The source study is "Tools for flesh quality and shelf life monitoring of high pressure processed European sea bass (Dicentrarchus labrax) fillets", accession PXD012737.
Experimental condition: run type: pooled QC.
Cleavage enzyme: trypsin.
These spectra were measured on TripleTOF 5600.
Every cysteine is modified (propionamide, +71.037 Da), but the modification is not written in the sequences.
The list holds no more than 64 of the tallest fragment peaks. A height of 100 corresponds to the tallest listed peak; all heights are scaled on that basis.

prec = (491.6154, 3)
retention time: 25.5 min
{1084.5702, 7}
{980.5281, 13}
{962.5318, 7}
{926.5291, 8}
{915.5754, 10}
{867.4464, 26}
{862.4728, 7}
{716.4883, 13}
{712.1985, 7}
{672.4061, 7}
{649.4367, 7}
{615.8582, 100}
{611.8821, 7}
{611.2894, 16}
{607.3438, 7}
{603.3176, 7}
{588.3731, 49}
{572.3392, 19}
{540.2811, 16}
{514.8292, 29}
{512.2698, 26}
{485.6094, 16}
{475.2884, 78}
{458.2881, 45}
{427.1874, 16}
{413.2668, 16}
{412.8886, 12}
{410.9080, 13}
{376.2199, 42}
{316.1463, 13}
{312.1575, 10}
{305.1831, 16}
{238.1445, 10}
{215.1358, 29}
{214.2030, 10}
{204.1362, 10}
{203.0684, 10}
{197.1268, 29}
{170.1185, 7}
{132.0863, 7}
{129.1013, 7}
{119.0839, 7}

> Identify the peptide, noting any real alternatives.
ELSDIAQKIVATGK 0.99

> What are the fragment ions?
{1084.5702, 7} none
{980.5281, 13} b9-H2O
{962.5318, 7} none
{926.5291, 8} none
{915.5754, 10} y9
{867.4464, 26} b8-H2O
{862.4728, 7} none
{716.4883, 13} none
{712.1985, 7} none
{672.4061, 7} y13²⁺
{649.4367, 7} none
{615.8582, 100} y12²⁺
{611.8821, 7} none
{611.2894, 16} none
{607.3438, 7} y12-NH3²⁺
{603.3176, 7} none
{588.3731, 49} y6
{572.3392, 19} y11²⁺
{540.2811, 16} none
{514.8292, 29} y10²⁺
{512.2698, 26} none
{485.6094, 16} parent-H2O³⁺
{475.2884, 78} y5
{458.2881, 45} y9²⁺
{427.1874, 16} b4-H2O
{413.2668, 16} none
{412.8886, 12} none
{410.9080, 13} y12³⁺
{376.2199, 42} y4
{316.1463, 13} none
{312.1575, 10} b3-H2O
{305.1831, 16} y3
{238.1445, 10} y5²⁺
{215.1358, 29} a2
{214.2030, 10} none
{204.1362, 10} y2
{203.0684, 10} internal-SD
{197.1268, 29} none
{170.1185, 7} none
{132.0863, 7} none
{129.1013, 7} y1-H2O
{119.0839, 7} none